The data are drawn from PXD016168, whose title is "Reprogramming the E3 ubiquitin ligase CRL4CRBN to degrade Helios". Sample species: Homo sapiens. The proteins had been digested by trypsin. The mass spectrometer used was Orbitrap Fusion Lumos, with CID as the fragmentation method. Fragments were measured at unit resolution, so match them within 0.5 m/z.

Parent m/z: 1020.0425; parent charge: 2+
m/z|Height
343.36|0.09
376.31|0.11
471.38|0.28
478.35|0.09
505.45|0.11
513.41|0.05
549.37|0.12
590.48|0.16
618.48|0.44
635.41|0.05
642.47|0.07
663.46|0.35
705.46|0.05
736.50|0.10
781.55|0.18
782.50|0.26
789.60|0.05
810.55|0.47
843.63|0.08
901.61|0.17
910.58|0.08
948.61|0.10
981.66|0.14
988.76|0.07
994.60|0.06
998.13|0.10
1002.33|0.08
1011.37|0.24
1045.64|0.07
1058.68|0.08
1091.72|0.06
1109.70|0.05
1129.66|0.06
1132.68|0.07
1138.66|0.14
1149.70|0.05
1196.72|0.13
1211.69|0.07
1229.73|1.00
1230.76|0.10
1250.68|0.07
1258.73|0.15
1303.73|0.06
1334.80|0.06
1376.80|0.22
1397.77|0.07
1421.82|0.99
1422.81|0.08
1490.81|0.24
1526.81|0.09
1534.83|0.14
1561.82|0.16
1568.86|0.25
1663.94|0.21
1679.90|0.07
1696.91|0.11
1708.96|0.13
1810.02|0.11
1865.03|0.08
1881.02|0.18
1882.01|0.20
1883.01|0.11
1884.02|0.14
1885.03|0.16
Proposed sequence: [+229.1629]-TFANFPSGSPVSASTLAR
Probability correct: 99%
Other contenders: -
Molecular formula: C88[13C]4H144N23[15N]O28 | Mass error: +0.9 ppm | Intensity explained: 61% | Bonds covered: 12 of 17 | Species: Homo sapiens | Neutral mass: 2038.070 Da | Order not fixed by the main ion series: P10-V11, A13-A17
Labelled peaks: 478.35 is b2+, 549.37 is b3+, 618.48 is y6+, 635.41 is a4+, 663.46 is b4+, 705.46 is y7+, 781.55 is y16++, 782.50 is a5+, 810.55 is b5+, 901.61 is y9+, 988.76 is y10+, 994.60 is b7+, 1011.37 is parent-H2O++, 1045.64 is y11+, 1132.68 is y12+, 1138.66 is b9+, 1211.69 is y13-H2O+, 1229.73 is y13+, 1230.76 is y13+ M+1, 1334.80 is b11+, 1376.80 is y14+, 1421.82 is b12+, 1422.81 is b12+ M+1, 1490.81 is y15+, 1561.82 is y16+, 1663.94 is b15-NH3+, 1708.96 is y17+, 1865.03 is b17+